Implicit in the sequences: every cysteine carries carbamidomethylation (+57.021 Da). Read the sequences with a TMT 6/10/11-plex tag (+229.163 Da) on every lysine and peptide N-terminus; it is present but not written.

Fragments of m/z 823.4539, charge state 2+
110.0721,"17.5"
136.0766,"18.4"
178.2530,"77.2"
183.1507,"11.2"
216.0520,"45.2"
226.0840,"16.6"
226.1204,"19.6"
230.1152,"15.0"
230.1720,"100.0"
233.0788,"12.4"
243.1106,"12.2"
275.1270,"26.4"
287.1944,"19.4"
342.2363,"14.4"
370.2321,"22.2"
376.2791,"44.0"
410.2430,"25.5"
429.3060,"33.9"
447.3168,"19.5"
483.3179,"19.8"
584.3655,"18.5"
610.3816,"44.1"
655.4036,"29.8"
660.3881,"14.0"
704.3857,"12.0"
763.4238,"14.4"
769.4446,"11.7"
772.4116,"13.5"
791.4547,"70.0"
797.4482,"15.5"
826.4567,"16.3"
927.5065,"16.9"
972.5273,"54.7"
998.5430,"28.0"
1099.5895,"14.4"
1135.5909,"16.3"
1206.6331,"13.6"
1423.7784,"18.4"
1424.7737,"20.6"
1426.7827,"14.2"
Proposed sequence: GM(+15.99)ITATTDYAK
Confidence: very high
Modified residues: oxidation on M2; Elemental formula: C66[13C]8H122N14[15N]2O23S; Calculated monoisotopic mass: 1644.8799 Da; Precursor error: +8.1 ppm; Explained intensity: 58%; Neutral mass: 1644.893 Da; Stretches of unproven order: M2-I3, T7-D8
Assigned peaks:
110.0721,"17.5" = ?
136.0766,"18.4" = Y immonium
178.2530,"77.2" = ?
183.1507,"11.2" = ?
216.0520,"45.2" = ?
226.0840,"16.6" = ?
226.1204,"19.6" = ?
230.1152,"15.0" = ?
230.1720,"100.0" = intact tag
233.0788,"12.4" = ?
243.1106,"12.2" = ?
275.1270,"26.4" = ?
287.1944,"19.4" = b1
342.2363,"14.4" = ?
370.2321,"22.2" = b2-CH4SO
376.2791,"44.0" = y1
410.2430,"25.5" = ?
429.3060,"33.9" = y2-H2O
447.3168,"19.5" = y2
483.3179,"19.8" = b3-CH4SO
584.3655,"18.5" = b4-CH4SO
610.3816,"44.1" = y3
655.4036,"29.8" = b5-CH4SO
660.3881,"14.0" = ?
704.3857,"12.0" = ?
763.4238,"14.4" = ?
769.4446,"11.7" = ?
772.4116,"13.5" = ?
791.4547,"70.0" = precursor-CH4SO^2
797.4482,"15.5" = ?
826.4567,"16.3" = y5
927.5065,"16.9" = y6
972.5273,"54.7" = b8-CH4SO
998.5430,"28.0" = y7
1099.5895,"14.4" = y8
1135.5909,"16.3" = b9-CH4SO
1206.6331,"13.6" = b10-CH4SO
1423.7784,"18.4" = ?
1424.7737,"20.6" = ?
1426.7827,"14.2" = ?

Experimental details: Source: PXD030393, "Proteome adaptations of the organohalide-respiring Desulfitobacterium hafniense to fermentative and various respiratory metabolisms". The biological source of the sample is Desulfitobacterium hafniense DCB-2. The sample: strain: DCB-2; material: cells; extract: OFF-Gel peptide fraction; fraction: 02. Digestion enzyme: trypsin. MS/MS on Orbitrap Fusion Lumos, fragmentation by HCD.